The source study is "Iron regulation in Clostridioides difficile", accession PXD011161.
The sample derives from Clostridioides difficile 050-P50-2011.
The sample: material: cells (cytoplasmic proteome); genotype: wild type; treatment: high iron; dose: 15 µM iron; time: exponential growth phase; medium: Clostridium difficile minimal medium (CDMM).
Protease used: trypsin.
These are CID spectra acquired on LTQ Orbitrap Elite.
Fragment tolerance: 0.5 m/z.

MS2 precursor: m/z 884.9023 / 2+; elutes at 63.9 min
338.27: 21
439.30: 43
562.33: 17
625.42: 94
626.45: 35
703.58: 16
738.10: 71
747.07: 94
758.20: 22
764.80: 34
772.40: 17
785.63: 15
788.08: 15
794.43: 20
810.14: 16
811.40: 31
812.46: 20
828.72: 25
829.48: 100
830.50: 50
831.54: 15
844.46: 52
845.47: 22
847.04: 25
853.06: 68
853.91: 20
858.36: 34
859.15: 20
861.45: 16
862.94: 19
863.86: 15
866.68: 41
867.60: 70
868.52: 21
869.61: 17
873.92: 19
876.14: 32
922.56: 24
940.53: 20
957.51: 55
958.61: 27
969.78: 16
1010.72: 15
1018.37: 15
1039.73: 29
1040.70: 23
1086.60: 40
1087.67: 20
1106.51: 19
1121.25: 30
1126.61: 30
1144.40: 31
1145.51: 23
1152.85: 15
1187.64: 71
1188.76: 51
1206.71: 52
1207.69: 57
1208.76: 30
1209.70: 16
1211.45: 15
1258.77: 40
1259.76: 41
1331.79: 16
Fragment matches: y2 338.27; y3 439.30; y4 625.42; y5 772.40; y6 829.48; y7 957.51; y8 1086.60; y9 1187.64; y10 1258.77; y11 2+ 703.58; y12 2+ 747.07; b8 940.53; b7-H2O 794.43; b8-H2O 922.56; b10-H2O 1126.61; precursor-H2O 2+ 876.14; y4 isotope 626.45; y6 isotope 830.50; y7 isotope 958.61; y8 isotope 1087.67; y9 isotope 1188.76
Call: YLSM(ox)ATEQGFWTYR
Assignment confidence: 99%
Chemical formula: C81H113N19O24S; Calculated monoisotopic mass: 1767.7927 Da; Precursor error: -1.5 ppm; Backbone bonds with an ion: 11 of 13; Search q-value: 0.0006; Order not fixed by the main ion series: Y1-L2, Y13-R14